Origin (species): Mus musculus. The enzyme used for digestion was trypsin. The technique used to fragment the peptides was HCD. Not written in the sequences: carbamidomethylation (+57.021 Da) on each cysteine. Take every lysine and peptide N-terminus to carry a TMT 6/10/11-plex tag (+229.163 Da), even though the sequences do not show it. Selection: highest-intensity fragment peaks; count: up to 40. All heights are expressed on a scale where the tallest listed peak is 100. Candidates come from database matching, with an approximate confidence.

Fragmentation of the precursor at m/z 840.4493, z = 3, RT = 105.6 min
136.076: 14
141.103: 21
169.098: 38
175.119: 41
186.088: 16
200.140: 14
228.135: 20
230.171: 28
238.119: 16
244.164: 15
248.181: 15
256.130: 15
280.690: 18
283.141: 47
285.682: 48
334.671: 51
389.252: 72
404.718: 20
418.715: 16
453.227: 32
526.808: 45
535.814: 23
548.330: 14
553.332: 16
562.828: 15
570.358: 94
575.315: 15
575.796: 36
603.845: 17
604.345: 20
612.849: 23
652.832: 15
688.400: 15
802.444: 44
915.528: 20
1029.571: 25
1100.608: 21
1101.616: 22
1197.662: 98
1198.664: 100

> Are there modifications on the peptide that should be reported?
Yes, the peptide bears phosphorylation on T3.

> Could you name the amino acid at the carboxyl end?
Arginine [R].

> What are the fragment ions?
175.119 y(1); 389.252 y(3); 575.315 y(5); 688.400 y(6); 802.444 y(7); 915.528 y(8); 1029.571 y(9); 1100.608 y(10); 1197.662 y(11); 244.164 b(2)^2; 334.671 b(3)^2; 418.715 b(5)^2; 575.796 b(8)^2; 570.358 b(3)-H3PO4; 285.682 b(3)-H3PO4^2; 453.227 b(6)-H2O^2; 526.808 b(8)-H3PO4^2; 612.849 b(10)-H3PO4^2; 652.832 b(10)-H2O^2; 141.103 internal PA-CO; 169.098 internal PA; 186.088 internal NA; 200.140 internal IN-CO; 228.135 internal IN; 238.119 internal PAS-H2O; 256.130 internal PAS; 283.141 internal PAN; 230.171 tag ion; 1101.616 y(10) 13C; 1198.664 y(11) 13C

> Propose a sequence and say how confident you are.
TRT[+79.9663]PASINATPANINLADLTR (fairly high)

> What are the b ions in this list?
b2, b3, b5 and b8.

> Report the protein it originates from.
Transcription elongation factor SPT6 (Supt6h, Q62383), residues 1530 to 1550 (shared; other genes: 1).

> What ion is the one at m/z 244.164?
The ion b(2)^2 accounts for m/z 244.164: the first 2 residues (TR), charge 2+.